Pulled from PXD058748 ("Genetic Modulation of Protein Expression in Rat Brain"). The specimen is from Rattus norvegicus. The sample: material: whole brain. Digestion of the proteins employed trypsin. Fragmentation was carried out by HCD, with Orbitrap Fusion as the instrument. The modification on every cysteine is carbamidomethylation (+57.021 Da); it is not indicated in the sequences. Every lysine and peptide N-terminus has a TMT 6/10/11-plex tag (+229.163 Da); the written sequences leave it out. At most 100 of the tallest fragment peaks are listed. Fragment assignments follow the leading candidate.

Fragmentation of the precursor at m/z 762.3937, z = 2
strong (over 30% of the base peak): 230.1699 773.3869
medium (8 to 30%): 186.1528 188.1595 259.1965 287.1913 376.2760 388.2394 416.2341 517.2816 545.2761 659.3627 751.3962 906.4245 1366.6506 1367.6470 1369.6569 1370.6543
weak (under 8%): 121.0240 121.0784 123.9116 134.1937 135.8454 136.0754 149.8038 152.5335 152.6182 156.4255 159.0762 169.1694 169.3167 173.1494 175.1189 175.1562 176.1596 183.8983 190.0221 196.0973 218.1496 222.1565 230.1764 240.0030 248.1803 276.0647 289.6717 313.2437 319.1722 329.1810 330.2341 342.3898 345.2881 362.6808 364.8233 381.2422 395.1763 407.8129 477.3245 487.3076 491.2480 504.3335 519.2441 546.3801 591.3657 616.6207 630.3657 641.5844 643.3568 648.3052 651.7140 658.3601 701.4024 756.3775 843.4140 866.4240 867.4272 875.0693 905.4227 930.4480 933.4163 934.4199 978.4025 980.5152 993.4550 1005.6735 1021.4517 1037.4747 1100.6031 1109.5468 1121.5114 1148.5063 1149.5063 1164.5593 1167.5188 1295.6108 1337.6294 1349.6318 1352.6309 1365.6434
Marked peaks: 376.2760 y1 +K | 504.3335 y2 +Q | 591.3657 y3 +S | 751.3962 y4 +C | 866.4240 y5 +D | 287.1913 b1 +G | 416.2341 b2 +E | 545.2761 b3 +E | 658.3601 b4 +L | 773.3869 b5 +D | 933.4163 b6 +C | 1148.5063 b8 +SQ | 487.3076 y2-NH3 | 259.1965 a1 | 388.2394 a2 | 517.2816 a3 | 630.3657 a4 | 905.4227 a6 | 230.1699 whole tag
Interpretation: GEELDCSQK
Confidence in the match: 99%
Modifications: only the fixed ones
Molecular formula: C57[13C]8H108N14[15N]2O23S
Error: +1.7 ppm
Backbone bonds with an ion: 8 of 8
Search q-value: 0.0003
Precursor neutral mass: 1522.773 Da
Stretches of unproven order: none